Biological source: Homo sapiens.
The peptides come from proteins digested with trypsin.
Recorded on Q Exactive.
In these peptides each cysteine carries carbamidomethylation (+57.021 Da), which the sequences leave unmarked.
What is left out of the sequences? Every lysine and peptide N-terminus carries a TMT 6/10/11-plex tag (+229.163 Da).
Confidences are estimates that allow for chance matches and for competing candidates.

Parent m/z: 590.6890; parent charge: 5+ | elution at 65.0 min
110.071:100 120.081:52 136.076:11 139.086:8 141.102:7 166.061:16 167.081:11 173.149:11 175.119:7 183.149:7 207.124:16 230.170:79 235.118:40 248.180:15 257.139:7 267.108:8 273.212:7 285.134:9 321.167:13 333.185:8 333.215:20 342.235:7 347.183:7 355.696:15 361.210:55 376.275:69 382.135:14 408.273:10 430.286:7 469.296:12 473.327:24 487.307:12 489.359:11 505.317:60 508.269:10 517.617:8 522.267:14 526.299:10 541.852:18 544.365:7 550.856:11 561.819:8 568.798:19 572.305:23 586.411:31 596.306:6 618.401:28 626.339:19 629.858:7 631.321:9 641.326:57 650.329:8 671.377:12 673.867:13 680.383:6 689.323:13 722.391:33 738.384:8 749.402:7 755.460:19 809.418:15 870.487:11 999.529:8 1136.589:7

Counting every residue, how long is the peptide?
Number of residues: 21.

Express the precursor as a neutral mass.
2948.409 Da; that is (m/z − 1.00728) times 5.

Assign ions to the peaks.
376.275 y1 | 505.317 y2 | 618.401 y3 | 755.460 y4 | 870.487 y5 | 999.529 y6 | 1136.589 y7 | 568.798 y7++ | 673.867 y9++ | 722.391 y10++ | 361.210 b1 | 572.305 b3 | 487.307 y2-H2O | 641.326 b4-H3PO4 | 738.384 b5-H3PO4 | 809.418 b6-H3PO4 | 522.267 b8-H3PO4++ | 631.321 b10-H3PO4++ | 333.215 a1 | 207.124 int. PH-CO | 235.118 int. PH | 257.139 int. HF-CO | 267.108 int. HE | 285.134 int. HF | 382.135 int. HED | 689.323 int. PPIHED | 110.071 imm. H | 120.081 imm. F | 230.170 tag ion

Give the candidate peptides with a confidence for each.
MPNS[+79.9663]PAPHFAM[+15.9949]PPIHEDHLEK (0.99)

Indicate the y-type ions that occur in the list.
y1, y2, y3, y4, y5, y6, y7, y9 and y10.

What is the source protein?
Beta/gamma crystallin domain-containing protein 1 (CRYBG1, Q9Y4K1), residues 1130 to 1150.

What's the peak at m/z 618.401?
It is y3 at m/z 618.401: the last 3 residues (LEK), charge 1+.

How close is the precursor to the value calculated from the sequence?
With a calculated m/z of 590.6897, the error comes to -1.2 ppm.